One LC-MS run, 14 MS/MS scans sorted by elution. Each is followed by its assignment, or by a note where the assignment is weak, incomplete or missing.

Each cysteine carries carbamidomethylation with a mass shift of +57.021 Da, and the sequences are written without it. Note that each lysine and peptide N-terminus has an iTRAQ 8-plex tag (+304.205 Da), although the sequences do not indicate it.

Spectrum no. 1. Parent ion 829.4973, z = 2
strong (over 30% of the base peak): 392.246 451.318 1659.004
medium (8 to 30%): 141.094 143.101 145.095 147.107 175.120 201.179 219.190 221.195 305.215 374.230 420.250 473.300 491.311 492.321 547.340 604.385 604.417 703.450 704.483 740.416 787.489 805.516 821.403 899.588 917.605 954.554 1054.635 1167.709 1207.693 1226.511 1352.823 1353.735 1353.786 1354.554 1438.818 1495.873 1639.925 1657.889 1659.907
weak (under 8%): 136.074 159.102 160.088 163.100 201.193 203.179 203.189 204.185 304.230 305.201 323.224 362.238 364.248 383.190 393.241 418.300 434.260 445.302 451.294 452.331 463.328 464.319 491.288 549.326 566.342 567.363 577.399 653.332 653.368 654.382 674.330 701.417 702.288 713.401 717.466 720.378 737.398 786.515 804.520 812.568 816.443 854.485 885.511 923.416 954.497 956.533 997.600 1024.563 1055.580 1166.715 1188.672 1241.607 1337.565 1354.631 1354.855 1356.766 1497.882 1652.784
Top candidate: SVIVTISSDK with an M+1 precursor
Chance of being right: 99%
Matched intensity: 24%; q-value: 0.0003; From protein: ATP synthase subunit gamma (Ahy_B10g105266, A0A444X7K4)
Labelled peaks:
mz,ion
305.215,cleaved tag
364.248,a1
392.246,b1
451.318,y1
463.328,a2
473.300,b2-18
491.311,b2
549.326,y2-17
566.342,y2
653.368,y3
740.416,y4
786.515,b5-18
804.520,b5
805.516,b5 iso1
899.588,b6-18
917.605,b6
954.554,y6
1166.715,y8
1167.709,y8 iso1
1188.672,b9-18

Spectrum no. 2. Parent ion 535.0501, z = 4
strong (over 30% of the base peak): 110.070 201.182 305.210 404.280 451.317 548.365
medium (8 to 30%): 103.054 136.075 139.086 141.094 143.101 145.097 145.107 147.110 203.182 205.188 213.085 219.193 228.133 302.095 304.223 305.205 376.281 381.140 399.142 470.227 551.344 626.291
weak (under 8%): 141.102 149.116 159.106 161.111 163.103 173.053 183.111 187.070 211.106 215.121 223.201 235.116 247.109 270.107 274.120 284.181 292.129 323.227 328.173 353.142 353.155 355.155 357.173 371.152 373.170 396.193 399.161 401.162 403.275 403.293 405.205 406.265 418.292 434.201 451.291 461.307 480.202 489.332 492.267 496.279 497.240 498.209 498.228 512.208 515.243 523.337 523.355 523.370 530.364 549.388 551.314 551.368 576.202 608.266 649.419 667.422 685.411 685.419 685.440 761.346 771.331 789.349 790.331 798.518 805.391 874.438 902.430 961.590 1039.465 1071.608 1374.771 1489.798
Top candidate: VFPN[Deamidated]GEVQYLHPK
Chance of being right: 85%
Matched intensity: 39%
Labelled peaks:
mz,ion
110.070,imm(H)
136.075,imm(Y)
270.107,internal PN[Deamidated]G
376.281,a1
404.280,b1
451.317,y1
523.355,a2
530.364,y2-18
548.365,y2
551.344,b2
667.422,y3-18
685.440,y3
798.518,y4
961.590,y5
1374.771,y9
1489.798,y10

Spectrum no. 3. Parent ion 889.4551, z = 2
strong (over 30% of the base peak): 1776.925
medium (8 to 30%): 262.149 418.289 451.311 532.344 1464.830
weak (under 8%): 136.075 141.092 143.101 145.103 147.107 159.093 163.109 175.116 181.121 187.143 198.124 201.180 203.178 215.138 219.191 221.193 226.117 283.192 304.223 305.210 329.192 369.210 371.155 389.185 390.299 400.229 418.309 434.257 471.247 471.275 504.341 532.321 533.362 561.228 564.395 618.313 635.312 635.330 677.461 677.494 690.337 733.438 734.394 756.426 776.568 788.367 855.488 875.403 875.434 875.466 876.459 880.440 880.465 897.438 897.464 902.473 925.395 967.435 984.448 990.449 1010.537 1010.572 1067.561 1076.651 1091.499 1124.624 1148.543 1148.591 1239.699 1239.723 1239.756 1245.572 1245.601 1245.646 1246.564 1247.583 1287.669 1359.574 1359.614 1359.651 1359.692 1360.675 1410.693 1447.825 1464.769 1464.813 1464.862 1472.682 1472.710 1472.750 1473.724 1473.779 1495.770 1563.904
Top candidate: LNPGTDWAQIDSR with an M+1 precursor
Chance of being right: 99%
Matched intensity: 18%; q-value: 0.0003
Labelled peaks:
mz,ion
159.093,imm(W)
175.116,y1
262.149,y2
305.210,cleaved tag
390.299,a1
418.289,b1
504.341,a2
532.344,b2
618.313,y5
875.434,y7
880.440,precursor-17^2
902.473,b6
990.449,y8
1091.499,y9
1148.543,y10
1245.572,y11
1287.669,b9
1359.614,y12

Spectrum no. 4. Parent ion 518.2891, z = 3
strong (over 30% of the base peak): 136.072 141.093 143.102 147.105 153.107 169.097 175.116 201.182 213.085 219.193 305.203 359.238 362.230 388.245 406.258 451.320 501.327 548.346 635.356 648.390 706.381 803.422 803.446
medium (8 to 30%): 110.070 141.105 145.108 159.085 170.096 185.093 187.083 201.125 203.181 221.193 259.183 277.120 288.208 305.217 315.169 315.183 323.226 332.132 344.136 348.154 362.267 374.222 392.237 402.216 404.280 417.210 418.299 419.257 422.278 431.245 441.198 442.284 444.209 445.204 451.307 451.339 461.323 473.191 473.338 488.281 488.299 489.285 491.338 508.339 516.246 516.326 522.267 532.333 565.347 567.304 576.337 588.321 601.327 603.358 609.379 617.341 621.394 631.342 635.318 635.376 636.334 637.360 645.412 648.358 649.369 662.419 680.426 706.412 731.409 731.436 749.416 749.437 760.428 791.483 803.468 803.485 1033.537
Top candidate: TIETPAFEALR with an M+1 precursor
Chance of being right: 99%
Matched intensity: 26%; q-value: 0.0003
Labelled peaks:
mz,ion
175.116,y1
288.208,y2
348.154,internal AFE
359.238,y3
406.258,b1
488.281,y4
501.327,b2-18
516.246,internal PAFEA
617.341,y5-18
635.356,y5
648.390,b3
706.381,y6
731.436,b4-18
749.437,b4
803.446,y7
1033.537,y9

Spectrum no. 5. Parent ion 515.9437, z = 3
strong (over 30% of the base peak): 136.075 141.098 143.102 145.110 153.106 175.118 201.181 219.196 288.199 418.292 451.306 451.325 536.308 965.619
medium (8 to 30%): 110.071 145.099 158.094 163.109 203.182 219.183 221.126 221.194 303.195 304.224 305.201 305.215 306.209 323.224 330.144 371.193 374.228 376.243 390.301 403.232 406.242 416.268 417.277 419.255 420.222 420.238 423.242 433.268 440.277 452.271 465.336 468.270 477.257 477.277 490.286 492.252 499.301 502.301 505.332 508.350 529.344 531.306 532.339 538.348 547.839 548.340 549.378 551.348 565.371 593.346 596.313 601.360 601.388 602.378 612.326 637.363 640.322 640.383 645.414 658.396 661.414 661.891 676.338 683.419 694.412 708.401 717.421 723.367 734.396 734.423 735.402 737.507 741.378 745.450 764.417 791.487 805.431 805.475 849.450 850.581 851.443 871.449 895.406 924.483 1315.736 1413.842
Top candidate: DGYTFELIQR
Chance of being right: 95%
Matched intensity: 16%; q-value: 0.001; Cleavage: one end was not made by the enzyme
Labelled peaks:
mz,ion
136.075,imm(Y)
158.094,y1-17
175.118,y1
403.232,y6^2
416.268,y3
420.238,b1
477.257,b2
529.344,y4
612.326,a3
640.322,b3
640.383,y5-18
658.396,y5
723.367,b4-18
741.378,b4

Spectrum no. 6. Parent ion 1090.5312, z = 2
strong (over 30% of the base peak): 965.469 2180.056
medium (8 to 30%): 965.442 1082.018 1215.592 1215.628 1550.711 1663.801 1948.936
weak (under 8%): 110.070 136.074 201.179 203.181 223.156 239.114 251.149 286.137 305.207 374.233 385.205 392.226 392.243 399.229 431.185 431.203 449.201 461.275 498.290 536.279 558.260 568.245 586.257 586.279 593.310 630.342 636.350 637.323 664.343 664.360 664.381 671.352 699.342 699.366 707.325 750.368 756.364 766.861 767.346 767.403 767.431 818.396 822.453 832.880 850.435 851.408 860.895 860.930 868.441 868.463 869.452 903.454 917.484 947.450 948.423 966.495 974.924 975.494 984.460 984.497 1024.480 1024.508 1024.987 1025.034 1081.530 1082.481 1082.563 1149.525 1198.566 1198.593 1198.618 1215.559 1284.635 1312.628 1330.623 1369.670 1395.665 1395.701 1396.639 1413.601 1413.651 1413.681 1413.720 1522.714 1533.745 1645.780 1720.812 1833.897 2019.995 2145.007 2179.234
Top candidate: SSNAWDPSYTHIGIDVN
Chance of being right: 99%
Matched intensity: 70%; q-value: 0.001; From protein: Lectin (Ahy_B09g098987, A0A444XSL0); Cleavage: one end was not made by the enzyme
Labelled peaks:
mz,ion
110.070,imm(H)
136.074,imm(Y)
223.156,internal HI-28
239.114,internal TH
251.149,internal HI
286.137,internal GID
385.205,internal GIDV
392.243,b1
449.201,internal PSYT
461.275,b2-18
586.257,internal PSYTH
593.310,b3
630.342,y6
664.360,b4
699.342,internal PSYTHI
750.368,y7-17
766.861,b11-18^2
767.346,b11-17^2
767.403,y7
850.435,b5
851.408,y15^2
860.930,b13^2
868.463,y8
947.450,b6-18
948.423,b6-17
965.469,b6
1024.508,b16^2
1081.530,precursor-18^2
1082.018,precursor-17^2
1149.525,b8
1198.566,y11-17
1215.592,y11
1312.628,b9
1330.623,y12
1395.665,b10-18
1396.639,b10-17
1413.651,b10
1522.714,a11
1550.711,b11
1645.780,b12-18
1663.801,b12
1720.812,b13
1833.897,b14
1948.936,b15
2180.056,precursor

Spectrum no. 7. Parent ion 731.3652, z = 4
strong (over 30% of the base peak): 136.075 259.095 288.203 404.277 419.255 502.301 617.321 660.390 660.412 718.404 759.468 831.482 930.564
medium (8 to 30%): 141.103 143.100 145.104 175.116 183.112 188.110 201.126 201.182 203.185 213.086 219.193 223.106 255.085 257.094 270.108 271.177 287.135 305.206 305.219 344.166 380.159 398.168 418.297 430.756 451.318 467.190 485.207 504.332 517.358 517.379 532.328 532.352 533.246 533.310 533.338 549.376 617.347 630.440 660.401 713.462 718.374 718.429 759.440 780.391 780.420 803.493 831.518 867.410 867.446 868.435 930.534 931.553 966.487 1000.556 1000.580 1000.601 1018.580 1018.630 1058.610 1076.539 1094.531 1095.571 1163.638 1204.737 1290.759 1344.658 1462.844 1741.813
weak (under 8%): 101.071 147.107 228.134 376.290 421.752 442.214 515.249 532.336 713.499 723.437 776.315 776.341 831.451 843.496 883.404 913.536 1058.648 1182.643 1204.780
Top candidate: NLQVTASYPDGQSYQVSYN[Deamidated]VDLR
Chance of being right: 99%
Matched intensity: 35%; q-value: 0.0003
Labelled peaks:
mz,ion
101.071,imm(Q)
136.075,imm(Y)
175.116,y1
270.108,internal PDG
271.177,y2-17
288.203,y2
398.168,internal PDGQ
419.255,b1
502.301,y4
532.336,b2
617.321,y5
660.401,b3
759.468,b4
780.391,y6
843.496,b5-17
867.410,y7
913.536,b6-18
931.553,b6
966.487,y8
1000.580,b7-18
1018.580,b7
1076.539,y9-18
1094.531,y9
1163.638,b8-18
1344.658,y11
1741.813,y15

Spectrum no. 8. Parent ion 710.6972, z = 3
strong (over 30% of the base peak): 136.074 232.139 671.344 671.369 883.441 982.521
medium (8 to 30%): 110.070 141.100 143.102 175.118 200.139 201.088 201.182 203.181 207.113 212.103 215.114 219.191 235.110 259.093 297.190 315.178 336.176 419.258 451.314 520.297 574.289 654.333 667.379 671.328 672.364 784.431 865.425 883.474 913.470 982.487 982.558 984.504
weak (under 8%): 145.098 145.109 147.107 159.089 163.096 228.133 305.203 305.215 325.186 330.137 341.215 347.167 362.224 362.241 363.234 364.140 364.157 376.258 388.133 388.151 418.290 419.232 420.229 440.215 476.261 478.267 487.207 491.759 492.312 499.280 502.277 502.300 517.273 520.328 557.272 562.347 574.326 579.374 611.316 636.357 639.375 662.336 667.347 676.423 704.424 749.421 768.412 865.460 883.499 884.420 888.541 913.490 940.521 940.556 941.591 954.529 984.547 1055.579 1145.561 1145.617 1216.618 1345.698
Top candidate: GGTFTDVYAEIPGGLDGR with an M+1 precursor
Chance of being right: 99%
Matched intensity: 51%; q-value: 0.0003; From protein: 5-oxoprolinase (Ahy_B02g059095, A0A445AG48)
Labelled peaks:
mz,ion
136.074,imm(Y)
175.118,y1
201.088,internal AE
212.103,internal PGG
215.114,y2-17
228.133,internal GGL
232.139,y2
325.186,internal IPGG
330.137,y3-17
336.176,y7^2
347.167,y3
362.241,b1
419.258,b2
440.215,internal PGGLD
492.312,a3
502.300,b3-18
517.273,y5
520.297,b3
557.272,y6-17
574.289,y6
639.375,a4
654.333,y7-17
667.379,b4
671.344,y7
768.412,b5
784.431,y8
865.425,b6-18
883.441,b6
884.420,y17^2
913.470,y9
982.521,b7
984.504,y10
1145.561,b8
1216.618,b9

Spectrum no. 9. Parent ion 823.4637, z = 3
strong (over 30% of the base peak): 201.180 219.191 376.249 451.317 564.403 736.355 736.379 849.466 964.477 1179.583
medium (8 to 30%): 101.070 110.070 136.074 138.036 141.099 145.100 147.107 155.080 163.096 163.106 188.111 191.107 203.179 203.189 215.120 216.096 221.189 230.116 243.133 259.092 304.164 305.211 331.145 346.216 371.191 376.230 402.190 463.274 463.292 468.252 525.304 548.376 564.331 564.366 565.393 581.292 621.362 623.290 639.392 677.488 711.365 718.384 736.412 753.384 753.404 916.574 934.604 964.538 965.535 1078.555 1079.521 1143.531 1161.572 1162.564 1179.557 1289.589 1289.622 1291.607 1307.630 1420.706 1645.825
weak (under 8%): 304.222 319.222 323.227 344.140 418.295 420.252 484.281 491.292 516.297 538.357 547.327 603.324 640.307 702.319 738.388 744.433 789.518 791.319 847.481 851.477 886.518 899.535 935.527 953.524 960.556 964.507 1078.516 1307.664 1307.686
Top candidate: ASTGDLDNTQIIEQILK with an M+1 precursor
Chance of being right: 99%
Matched intensity: 42%; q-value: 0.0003; From protein: Serine hydroxymethyltransferase (Ahy_Scaffold1g107467, A0A444WW04)
Labelled peaks:
mz,ion
101.070,imm(Q)
305.211,cleaved tag
371.191,internal IEQ
376.249,b1
451.317,y1
463.274,b2
484.281,internal QIIE
564.331,b3
564.403,y2
621.362,b4
677.488,y3
736.379,b5
849.466,b6
916.574,y5-18
934.604,y5
964.477,b7
1078.516,b8
1079.521,b8 iso1
1161.572,b9-18
1162.564,b9-17
1179.583,b9
1289.622,b10-18
1307.630,b10
1420.706,b11
1645.825,b13-17

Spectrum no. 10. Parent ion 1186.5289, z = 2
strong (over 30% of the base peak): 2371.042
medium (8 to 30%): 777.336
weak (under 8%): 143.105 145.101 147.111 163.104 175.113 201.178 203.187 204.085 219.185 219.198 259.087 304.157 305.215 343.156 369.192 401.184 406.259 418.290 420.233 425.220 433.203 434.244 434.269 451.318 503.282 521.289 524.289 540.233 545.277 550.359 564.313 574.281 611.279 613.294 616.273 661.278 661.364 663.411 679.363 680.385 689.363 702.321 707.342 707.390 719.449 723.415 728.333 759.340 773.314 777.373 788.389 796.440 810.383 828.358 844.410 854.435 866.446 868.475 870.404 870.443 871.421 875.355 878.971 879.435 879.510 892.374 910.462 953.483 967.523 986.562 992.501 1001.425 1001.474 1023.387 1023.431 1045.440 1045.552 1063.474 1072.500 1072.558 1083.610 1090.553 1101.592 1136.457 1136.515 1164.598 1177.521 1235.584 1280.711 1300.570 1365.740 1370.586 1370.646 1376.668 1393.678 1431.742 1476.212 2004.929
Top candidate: ESWYMAYIMDTNEEER with an M+1 precursor
Chance of being right: 99%
Matched intensity: 47%; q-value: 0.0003
Labelled peaks:
mz,ion
304.157,y2
406.259,a1
433.203,y3
503.282,b2-18
521.289,b2
679.363,a3
689.363,b3-18
759.340,y6-18
777.336,y6
870.443,b4
875.355,y7-17
892.374,y7
1001.474,b5
1023.387,y8
1072.500,b6
1177.521,precursor-17^2
1235.584,b7
1370.586,y11
2371.042,precursor

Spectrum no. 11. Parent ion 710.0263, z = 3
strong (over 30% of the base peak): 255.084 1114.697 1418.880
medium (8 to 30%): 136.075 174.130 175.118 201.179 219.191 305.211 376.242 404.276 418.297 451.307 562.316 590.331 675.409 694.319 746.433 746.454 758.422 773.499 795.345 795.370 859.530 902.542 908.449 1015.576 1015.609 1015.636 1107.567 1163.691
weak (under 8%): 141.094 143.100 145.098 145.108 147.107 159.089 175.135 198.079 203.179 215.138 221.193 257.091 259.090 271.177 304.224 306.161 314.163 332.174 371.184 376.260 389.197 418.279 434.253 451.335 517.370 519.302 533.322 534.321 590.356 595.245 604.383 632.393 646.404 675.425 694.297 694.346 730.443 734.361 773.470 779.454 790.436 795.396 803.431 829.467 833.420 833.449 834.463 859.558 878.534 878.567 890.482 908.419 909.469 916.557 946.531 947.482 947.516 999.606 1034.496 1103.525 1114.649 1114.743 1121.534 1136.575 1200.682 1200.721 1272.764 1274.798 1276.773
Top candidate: IDGPAAYDILTNFEER
Chance of being right: 80%
Labelled peaks:
mz,ion
136.075,imm(Y)
175.118,y1
305.211,cleaved tag
418.297,b1
533.322,b2
590.356,b3
694.319,y5
730.443,a5
758.422,b5
795.370,y6
829.467,b6
908.449,y7
1107.567,b8
1136.575,y9

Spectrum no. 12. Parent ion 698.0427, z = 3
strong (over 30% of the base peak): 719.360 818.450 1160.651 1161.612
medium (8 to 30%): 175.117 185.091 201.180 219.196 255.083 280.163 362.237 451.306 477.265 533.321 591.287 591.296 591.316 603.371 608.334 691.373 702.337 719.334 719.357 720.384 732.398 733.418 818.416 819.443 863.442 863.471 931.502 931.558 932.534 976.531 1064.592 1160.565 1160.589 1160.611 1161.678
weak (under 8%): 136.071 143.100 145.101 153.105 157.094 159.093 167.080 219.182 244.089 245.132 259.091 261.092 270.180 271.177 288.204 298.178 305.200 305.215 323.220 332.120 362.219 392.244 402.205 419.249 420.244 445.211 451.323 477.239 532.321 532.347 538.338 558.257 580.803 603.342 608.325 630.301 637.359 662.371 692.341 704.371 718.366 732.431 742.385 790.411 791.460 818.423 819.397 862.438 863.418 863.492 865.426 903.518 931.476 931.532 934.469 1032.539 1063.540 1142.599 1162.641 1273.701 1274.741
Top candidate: GDNQVLPSIMEAIMLR with an M+1 precursor
Chance of being right: 99%
Matched intensity: 38%; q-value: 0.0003; From protein: Small ribosomal subunit protein mS35 mitochondrial conserved domain-containing protein (Ahy_A03g010261, A0A445DLP5)
Labelled peaks:
mz,ion
175.117,y1
271.177,y2-17
288.204,y2
362.237,b1
419.249,y3
445.211,internal IMEA
477.265,b2
532.321,y4
533.321,y4 iso1
558.257,internal PSIME
580.803,y10^2
591.296,b3
603.371,y5
637.359,y11^2
702.337,b4-17
719.360,b4
732.398,y6
818.423,b5
863.442,y7
903.518,a6
931.502,b6
976.531,y8
1142.599,y10-18
1160.611,y10
1161.612,y10 iso1
1273.701,y11

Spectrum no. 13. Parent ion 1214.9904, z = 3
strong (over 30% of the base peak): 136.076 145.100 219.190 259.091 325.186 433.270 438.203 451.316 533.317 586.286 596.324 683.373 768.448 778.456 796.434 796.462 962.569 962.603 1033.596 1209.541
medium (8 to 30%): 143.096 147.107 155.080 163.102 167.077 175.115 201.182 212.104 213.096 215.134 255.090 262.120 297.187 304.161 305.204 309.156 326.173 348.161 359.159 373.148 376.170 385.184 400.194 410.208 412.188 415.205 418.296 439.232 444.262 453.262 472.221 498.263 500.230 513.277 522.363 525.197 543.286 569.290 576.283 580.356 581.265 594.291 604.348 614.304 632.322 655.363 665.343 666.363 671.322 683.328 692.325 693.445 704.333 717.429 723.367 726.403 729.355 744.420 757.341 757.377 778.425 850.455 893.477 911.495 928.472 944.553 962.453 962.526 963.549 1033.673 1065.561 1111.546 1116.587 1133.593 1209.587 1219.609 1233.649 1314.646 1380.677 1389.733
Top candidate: QYSLPPNEVGYPGGIFNPLNFAPTLEAK with an M+1 precursor
Chance of being right: 40%
Labelled peaks:
mz,ion
136.076,imm(Y)
212.104,internal PGG
309.156,internal PPN
325.186,internal NPL
433.270,b1
439.232,internal NPLN
451.316,y1
522.363,y2
594.291,internal PPNEVG
596.324,b2
655.363,a3
665.343,b3-18
683.373,b3
744.420,y11-17^2
778.425,b4-18
796.462,b4
962.569,y6
1233.649,b8
1389.733,b10

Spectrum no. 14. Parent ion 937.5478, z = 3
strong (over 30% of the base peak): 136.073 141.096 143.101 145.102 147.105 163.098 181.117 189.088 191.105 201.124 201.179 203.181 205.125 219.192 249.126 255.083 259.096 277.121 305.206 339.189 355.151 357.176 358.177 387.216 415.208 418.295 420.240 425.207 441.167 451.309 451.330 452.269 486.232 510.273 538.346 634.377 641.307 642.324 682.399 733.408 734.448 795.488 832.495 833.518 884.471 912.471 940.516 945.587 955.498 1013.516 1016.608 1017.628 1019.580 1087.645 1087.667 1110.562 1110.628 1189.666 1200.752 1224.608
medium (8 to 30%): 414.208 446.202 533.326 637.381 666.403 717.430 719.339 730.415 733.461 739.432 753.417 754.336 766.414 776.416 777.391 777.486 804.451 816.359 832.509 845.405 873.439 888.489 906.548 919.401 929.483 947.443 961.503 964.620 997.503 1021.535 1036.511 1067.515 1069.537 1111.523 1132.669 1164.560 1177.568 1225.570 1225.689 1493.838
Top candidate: DLTVVLAALSVDGLENVIGSSK with an M+2 precursor
Chance of being right: 85%
Matched intensity: 12%; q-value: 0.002
Labelled peaks:
mz,ion
420.240,b1
533.326,b2
538.346,y2
634.377,b3
682.399,y4
777.486,y5-18
795.488,y5
832.509,b5
833.518,b5 iso1
888.489,y15-17^2
945.587,b6
1087.667,b8
1200.752,b9

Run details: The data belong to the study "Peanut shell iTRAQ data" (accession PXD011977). Organism of origin: Arachis hypogaea. Recorded for this sample: run type: fraction series; material: shell; extract: high-pH reversed-phase peptide fraction; itraq channels: mixed treatment conditions. Protease: trypsin. These spectra were measured on TripleTOF 5600.